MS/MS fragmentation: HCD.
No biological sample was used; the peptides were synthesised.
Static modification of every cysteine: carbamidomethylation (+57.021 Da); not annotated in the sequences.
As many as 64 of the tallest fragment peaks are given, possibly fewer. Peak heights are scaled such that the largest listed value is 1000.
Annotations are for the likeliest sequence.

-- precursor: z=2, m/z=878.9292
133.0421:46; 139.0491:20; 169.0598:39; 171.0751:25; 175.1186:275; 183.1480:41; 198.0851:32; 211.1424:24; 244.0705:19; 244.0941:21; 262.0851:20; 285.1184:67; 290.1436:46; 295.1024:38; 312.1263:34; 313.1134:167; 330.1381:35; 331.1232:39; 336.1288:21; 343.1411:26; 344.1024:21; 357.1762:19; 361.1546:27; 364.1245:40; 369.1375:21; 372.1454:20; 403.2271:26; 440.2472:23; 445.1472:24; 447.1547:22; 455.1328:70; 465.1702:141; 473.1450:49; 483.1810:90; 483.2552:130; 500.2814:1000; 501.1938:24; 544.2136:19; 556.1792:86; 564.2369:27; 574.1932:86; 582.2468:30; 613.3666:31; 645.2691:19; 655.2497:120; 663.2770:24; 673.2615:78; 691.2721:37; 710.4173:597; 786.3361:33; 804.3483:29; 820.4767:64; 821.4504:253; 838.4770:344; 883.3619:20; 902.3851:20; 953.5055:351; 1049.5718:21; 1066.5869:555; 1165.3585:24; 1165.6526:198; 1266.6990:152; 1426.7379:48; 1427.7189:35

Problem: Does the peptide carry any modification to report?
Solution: Negative.

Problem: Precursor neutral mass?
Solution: From (m/z − 1.00728) × 2 we get 1755.844 Da.

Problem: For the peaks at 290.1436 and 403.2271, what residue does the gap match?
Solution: They sit 113.0835 apart, and that matches leucine or isoleucine (L/I) (residue mass 113.0841).

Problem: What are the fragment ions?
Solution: 133.0421 [imm. C(cam)]; 169.0598 [b2-H2O]; 175.1186 [y1]; 183.1480 [int. PI-CO]; 211.1424 [int. PI]; 244.0941 [b3]; 262.0851 [int. CT]; 290.1436 [y2]; 313.1134 [b4-H2O]; 331.1232 [b4]; 343.1411 [int. CTV-H2O]; 357.1762 [int. LDQ]; 361.1546 [int. CTV]; 403.2271 [y3]; 473.1450 [b5-H2O]; 483.2552 [y4-NH3]; 500.2814 [y4]; 574.1932 [b6-H2O]; 613.3666 [y5]; 663.2770 [a7]; 673.2615 [b7-H2O]; 691.2721 [b7]; 710.4173 [y6]; 786.3361 [b8-H2O]; 804.3483 [b8]; 820.4767 [y7-H2O]; 821.4504 [y7-NH3]; 838.4770 [y7]; 953.5055 [y8]; 1049.5718 [y9-NH3]; 1066.5869 [y9]; 1165.6526 [y10]; 1266.6990 [y11]; 1426.7379 [y12]

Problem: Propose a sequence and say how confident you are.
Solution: EGGSCTVLDQPIPLDR, 0.99

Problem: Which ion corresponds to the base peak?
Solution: Ion y4 is the peak at m/z 500.2814: the last 4 residues (PLDR), charge 1+.

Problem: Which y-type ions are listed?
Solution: y1, y2, y3, y4, y5, y6, y7, y8, y9, y10, y11 and y12.

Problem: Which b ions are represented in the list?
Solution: b3, b4, b7 and b8.